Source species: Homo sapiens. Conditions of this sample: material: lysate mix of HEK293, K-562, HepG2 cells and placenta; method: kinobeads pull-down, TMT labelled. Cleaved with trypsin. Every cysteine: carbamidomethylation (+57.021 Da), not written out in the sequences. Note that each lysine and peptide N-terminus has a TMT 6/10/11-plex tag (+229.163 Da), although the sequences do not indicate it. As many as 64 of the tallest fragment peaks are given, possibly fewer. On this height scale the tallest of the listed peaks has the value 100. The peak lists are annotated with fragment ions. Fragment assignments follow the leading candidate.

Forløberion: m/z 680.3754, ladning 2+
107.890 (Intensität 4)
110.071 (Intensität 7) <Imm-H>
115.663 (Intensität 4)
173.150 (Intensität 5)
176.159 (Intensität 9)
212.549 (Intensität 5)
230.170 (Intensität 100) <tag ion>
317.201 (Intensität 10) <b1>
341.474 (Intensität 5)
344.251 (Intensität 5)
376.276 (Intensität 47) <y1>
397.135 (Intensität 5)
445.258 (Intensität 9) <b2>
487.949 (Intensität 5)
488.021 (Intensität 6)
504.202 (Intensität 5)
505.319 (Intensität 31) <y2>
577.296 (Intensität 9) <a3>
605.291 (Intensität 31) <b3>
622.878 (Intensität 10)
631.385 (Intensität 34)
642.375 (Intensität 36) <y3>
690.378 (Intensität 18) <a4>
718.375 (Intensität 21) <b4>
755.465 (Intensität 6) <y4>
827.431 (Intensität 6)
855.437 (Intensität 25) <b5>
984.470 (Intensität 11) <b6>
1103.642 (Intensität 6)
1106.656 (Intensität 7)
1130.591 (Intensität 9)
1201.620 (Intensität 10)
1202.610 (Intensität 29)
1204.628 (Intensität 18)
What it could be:
1. SQCLHEK	secure, 99%
Modifications: only the fixed ones
Monoisotopic mass: 1358.7382 Da
Precursor error: -1.4 ppm
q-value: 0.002
Protein: Interleukin-1 receptor-associated kinase 4 (IRAK4, Q9NWZ3)
Species: Homo sapiens
Measured neutral mass: 1358.736 Da